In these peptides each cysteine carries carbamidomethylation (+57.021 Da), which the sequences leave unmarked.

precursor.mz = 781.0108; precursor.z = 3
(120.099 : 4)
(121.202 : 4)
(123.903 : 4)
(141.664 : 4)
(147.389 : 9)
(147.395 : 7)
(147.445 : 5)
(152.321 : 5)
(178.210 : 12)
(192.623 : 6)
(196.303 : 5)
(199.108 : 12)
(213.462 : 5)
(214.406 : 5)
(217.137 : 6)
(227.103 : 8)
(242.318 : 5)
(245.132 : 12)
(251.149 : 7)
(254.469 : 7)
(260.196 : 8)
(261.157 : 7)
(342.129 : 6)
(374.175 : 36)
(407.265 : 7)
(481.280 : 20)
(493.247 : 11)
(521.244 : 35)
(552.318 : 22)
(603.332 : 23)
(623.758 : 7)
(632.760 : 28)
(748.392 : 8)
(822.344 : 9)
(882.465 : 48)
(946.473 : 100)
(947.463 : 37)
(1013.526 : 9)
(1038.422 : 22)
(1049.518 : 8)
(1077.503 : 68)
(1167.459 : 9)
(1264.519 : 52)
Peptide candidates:
#1 RVM(+15.99)SLLDDMPEDTSETDENK 0.90
Mods: oxidation on M3
Elemental formula: C93H153N25O41S2
Monoisotopic mass: 2340.0097 Da
Mass error: +0.4 ppm
Organism: Trichoplusia ni
Neutral mass: 2340.011 Da
Order not fixed by the main ion series: R1-L5, L6-D8, D12-T13, S14-E18, N19-K20
Identified fragments:
199.108,int(PE-CO)
227.103,int(PE)
261.157,y_2
342.129,int(PED)
603.332,b_5
623.758,y_11-H2O++
632.760,y_11++
822.344,y_7
882.465,b_8-CH4SO
946.473,b_8
1038.422,y_9
1049.518,a_9
1077.503,b_9
1167.459,y_10
1264.519,y_11

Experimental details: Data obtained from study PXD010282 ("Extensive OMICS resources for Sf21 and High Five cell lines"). Organisms in this study: Spodoptera frugiperda and Trichoplusia ni. Sample details: strain: High Five; material: cells; extract: tryptic peptides, high pH reversed-phase prefractionated; method: MaxQuant Andromeda peak list, HCD FTMS. Cleavage enzyme: trypsin. Note that fragments of known charge are reported as if singly charged.